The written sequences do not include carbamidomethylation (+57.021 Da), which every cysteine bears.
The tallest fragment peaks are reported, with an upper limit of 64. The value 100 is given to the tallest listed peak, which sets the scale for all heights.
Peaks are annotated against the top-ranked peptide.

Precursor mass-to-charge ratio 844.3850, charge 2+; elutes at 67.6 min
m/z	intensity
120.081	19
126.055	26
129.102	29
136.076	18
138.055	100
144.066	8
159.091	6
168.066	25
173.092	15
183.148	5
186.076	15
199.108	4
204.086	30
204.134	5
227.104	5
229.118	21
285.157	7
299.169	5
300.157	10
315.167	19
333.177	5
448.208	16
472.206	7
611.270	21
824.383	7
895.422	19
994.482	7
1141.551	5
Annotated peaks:
204.134,y2
333.177,y3
448.208,y4
611.270,y5
824.383,y7
895.422,y8
994.482,y9
1141.551,y10
229.118,b2
300.157,b3
129.102,y1-H2O
315.167,y3-H2O
285.157,int VAN
120.081,imm. F
136.076,imm. Y
Proposed sequence: LDACSFVANVYDEGK (secure)
PTMs: only the fixed ones; Chemical formula: C73H110N18O26S; Backbone bonds with an ion: 10 of 14; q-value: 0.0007; Precursor neutral mass: 1686.755 Da; Order not shown by the fragments: L1-D2, C4-S5, N9-V10, G14-K15

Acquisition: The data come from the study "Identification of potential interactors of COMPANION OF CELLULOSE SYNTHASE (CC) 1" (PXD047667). The specimen is from Arabidopsis thaliana. 10-day liquid-grown seedlings; microsomal fraction, GFP-Trap agarose immunoprecipitation, on-bead trypsin digestion, C18 desalting; LC-MS/MS on Q Exactive HF. Sample conditions: material: seedlings; time: 10 days growth; medium: liquid half-strength Murashige and Skoog with 1% sucrose; extract: microsomal fraction, anti-GFP immunoprecipitation. Proteolysis: trypsin. Run on Q Exactive HF, fragmented with HCD.